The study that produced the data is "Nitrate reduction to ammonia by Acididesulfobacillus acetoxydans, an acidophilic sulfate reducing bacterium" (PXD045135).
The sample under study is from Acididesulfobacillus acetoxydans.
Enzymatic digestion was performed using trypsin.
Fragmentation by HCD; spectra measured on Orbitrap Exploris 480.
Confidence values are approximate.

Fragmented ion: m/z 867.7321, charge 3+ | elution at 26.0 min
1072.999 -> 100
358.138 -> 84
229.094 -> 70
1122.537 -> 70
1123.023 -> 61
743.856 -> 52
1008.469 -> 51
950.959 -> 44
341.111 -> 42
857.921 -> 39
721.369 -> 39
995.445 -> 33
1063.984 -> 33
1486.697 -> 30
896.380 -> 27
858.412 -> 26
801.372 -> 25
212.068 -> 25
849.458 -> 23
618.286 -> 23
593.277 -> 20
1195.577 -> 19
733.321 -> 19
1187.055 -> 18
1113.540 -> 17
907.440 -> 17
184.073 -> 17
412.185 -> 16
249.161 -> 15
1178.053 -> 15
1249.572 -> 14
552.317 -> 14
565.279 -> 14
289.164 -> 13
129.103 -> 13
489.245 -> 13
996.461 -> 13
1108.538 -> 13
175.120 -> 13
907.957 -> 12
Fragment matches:
  175.120 y1+
  289.164 y2+
  489.245 y4+
  618.286 y5+
  733.321 y6+
  896.380 y7+
  995.445 y8+
  1108.538 y9+
  1195.577 y10+
  1486.697 y13+
  743.856 y13++
  801.372 y14++
  857.921 y15++
  907.440 y16++
  950.959 y17++
  1008.469 y18++
  1072.999 y19++
  1122.537 y20++
  1187.055 y21++
  229.094 b2+
  358.138 b3+
  1063.984 y19-H2O++
  1113.540 y20-H2O++
  1178.053 y21-H2O++
  212.068 b2-NH3+
  341.111 b3-NH3+
Possible peptides: {"NNEVEDSVIDGPHSIVYDEAENR": 0.99}
Monoisotopic mass: 2600.1627 Da
Error: +4.5 ppm
Share of listed intensity explained: 75%
Cleavages seen: 18 of 22
Measured neutral mass: 2600.174 Da